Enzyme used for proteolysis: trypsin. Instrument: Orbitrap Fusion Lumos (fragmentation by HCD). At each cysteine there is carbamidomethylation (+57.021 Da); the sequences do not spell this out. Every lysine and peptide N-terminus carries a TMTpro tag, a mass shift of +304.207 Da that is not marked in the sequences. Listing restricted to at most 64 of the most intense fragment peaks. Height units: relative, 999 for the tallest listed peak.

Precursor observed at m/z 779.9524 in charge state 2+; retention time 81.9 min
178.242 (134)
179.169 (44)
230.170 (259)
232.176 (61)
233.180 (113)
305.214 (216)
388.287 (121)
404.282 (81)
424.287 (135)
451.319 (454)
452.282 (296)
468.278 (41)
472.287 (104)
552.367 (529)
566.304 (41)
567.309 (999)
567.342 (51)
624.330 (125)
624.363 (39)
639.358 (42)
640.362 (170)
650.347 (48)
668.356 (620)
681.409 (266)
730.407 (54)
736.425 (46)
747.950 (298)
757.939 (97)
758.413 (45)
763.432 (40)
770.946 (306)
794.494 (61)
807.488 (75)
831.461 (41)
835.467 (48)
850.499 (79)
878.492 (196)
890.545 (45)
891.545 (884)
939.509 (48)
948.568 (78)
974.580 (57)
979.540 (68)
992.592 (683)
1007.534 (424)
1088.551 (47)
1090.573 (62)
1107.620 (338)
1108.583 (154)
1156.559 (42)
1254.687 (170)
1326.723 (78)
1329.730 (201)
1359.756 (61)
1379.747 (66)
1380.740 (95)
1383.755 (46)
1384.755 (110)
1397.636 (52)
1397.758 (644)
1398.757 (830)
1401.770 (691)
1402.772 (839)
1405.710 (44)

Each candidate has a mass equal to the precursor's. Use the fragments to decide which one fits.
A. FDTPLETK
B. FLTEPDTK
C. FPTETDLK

The answer is FDTPLETK, option A. The matched b and y ions number 13 for A, 6 for B and 4 for C.

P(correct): 99%
Annotated peaks: 567.309 b2, 891.545 y5, 992.592 y6, 668.356 b3, 552.367 y2, 451.319 y1, 1007.534 b6, 1107.620 y7, 770.946 parent-H2O 2+, 452.282 b1, 681.409 y3, 305.214 tag ion, 878.492 b5, 640.362 a3, 1108.583 b7, 424.287 a1, 850.499 a5, 979.540 a6, 1090.573 b7-H2O, 794.494 y4, 974.580 y6-H2O, 650.347 b3-H2O